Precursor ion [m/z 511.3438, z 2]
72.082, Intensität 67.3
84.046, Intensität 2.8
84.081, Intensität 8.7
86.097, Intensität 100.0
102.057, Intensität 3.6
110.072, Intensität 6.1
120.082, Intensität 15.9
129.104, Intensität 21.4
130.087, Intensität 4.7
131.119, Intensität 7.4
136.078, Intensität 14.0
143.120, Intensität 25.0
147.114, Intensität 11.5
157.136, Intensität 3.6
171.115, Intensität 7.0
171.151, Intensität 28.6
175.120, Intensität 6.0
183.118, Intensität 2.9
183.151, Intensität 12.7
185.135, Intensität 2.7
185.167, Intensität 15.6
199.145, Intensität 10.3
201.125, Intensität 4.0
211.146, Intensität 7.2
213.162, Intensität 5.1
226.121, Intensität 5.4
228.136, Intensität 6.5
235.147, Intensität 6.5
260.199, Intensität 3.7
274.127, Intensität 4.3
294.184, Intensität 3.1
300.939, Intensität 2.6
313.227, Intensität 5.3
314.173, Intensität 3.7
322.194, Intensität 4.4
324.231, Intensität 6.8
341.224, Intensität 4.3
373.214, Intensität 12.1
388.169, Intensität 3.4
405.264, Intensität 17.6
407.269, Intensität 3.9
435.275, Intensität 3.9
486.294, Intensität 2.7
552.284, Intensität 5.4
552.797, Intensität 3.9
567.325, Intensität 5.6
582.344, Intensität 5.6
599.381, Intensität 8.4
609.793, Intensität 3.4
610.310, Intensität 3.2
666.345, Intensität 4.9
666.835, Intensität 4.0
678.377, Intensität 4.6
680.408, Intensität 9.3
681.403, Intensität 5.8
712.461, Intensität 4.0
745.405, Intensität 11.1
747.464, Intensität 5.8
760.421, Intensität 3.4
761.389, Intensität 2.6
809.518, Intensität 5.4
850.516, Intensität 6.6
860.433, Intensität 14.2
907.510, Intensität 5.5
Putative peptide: LVPILLPEK, probability 99%
Elemental formula: C50H88N10O12
Mass error: +14.4 ppm
Backbone bonds with an ion: 6 of 8
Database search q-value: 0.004
Protein: Mannose-P-dolichol utilization defect 1 protein (MPDU1, O75352)
Termini: one end was not made by the enzyme
Order not shown by the fragments: L1-V2, P7-E8
Interpreted peaks:
72.082, Intensität 67.3 [Imm-V]
84.046, Intensität 2.8 [Imm-E-H2O]
84.081, Intensität 8.7 [Imm-K-NH3]
86.097, Intensität 100.0 [Imm-L/I]
102.057, Intensität 3.6 [Imm-E]
110.072, Intensität 6.1 [n/a]
120.082, Intensität 15.9 [n/a]
129.104, Intensität 21.4 [y1-H2O]
130.087, Intensität 4.7 [y1-NH3]
131.119, Intensität 7.4 [n/a]
136.078, Intensität 14.0 [n/a]
143.120, Intensität 25.0 [n/a]
147.114, Intensität 11.5 [y1]
157.136, Intensität 3.6 [n/a]
171.115, Intensität 7.0 [n/a]
171.151, Intensität 28.6 [n/a]
175.120, Intensität 6.0 [n/a]
183.118, Intensität 2.9 [n/a]
183.151, Intensität 12.7 [internal PI-CO]
185.135, Intensität 2.7 [n/a]
185.167, Intensität 15.6 [a2]
199.145, Intensität 10.3 [n/a]
201.125, Intensität 4.0 [n/a]
211.146, Intensität 7.2 [internal PI]
213.162, Intensität 5.1 [b2]
226.121, Intensität 5.4 [n/a]
228.136, Intensität 6.5 [n/a]
235.147, Intensität 6.5 [n/a]
260.199, Intensität 3.7 [n/a]
274.127, Intensität 4.3 [n/a]
294.184, Intensität 3.1 [n/a]
300.939, Intensität 2.6 [n/a]
313.227, Intensität 5.3 [n/a]
314.173, Intensität 3.7 [n/a]
322.194, Intensität 4.4 [n/a]
324.231, Intensität 6.8 [internal PIL]
341.224, Intensität 4.3 [n/a]
373.214, Intensität 12.1 [y3]
388.169, Intensität 3.4 [n/a]
405.264, Intensität 17.6 [y7++]
407.269, Intensität 3.9 [n/a]
435.275, Intensität 3.9 [n/a]
486.294, Intensität 2.7 [y4]
552.284, Intensität 5.4 [n/a]
552.797, Intensität 3.9 [n/a]
567.325, Intensität 5.6 [n/a]
582.344, Intensität 5.6 [y5-NH3]
599.381, Intensität 8.4 [y5]
609.793, Intensität 3.4 [n/a]
610.310, Intensität 3.2 [n/a]
666.345, Intensität 4.9 [n/a]
666.835, Intensität 4.0 [n/a]
678.377, Intensität 4.6 [n/a]
680.408, Intensität 9.3 [n/a]
681.403, Intensität 5.8 [n/a]
712.461, Intensität 4.0 [y6]
745.405, Intensität 11.1 [n/a]
747.464, Intensität 5.8 [n/a]
760.421, Intensität 3.4 [n/a]
761.389, Intensität 2.6 [n/a]
809.518, Intensität 5.4 [y7]
850.516, Intensität 6.6 [n/a]
860.433, Intensität 14.2 [n/a]
907.510, Intensität 5.5 [n/a]

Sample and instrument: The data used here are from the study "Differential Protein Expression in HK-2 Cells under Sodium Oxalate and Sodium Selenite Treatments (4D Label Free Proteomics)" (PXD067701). The sample was prepared from Homo sapiens. Experimental condition: strain: HK-2; material: cells. Digest: trypsin. Acquired on Q Exactive with HCD.